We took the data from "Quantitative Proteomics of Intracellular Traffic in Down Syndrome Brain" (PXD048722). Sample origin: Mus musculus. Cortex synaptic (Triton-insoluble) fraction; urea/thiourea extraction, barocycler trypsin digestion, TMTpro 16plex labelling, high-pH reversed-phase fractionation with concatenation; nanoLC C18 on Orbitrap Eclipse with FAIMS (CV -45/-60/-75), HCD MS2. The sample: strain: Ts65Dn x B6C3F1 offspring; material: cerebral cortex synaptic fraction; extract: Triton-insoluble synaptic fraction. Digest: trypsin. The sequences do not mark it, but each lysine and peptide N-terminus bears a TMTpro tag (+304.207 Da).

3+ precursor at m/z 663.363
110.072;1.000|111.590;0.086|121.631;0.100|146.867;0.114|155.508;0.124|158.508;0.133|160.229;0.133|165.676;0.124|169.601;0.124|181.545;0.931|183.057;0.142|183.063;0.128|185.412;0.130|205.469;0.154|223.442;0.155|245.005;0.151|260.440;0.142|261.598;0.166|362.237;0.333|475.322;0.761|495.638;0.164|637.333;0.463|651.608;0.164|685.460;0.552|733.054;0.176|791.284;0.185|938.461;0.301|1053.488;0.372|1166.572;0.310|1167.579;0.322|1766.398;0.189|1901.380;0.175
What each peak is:
mz,ion
110.072,Imm-H
362.237,b1
475.322,b2
637.333,y5
685.460,b4
938.461,y8
1053.488,y9
1166.572,y10
1167.579,y10 isotope
Ranking: {"GLPLHLDSVDAVYER": "firm"}
Mods: only the fixed ones | Molecular formula: C83[13C]7H143N21[15N]2O27 | Monoisotopic mass: 1987.0699 Da | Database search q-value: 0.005 | Protein's organism: Mus musculus | Precursor neutral mass: 1987.067 Da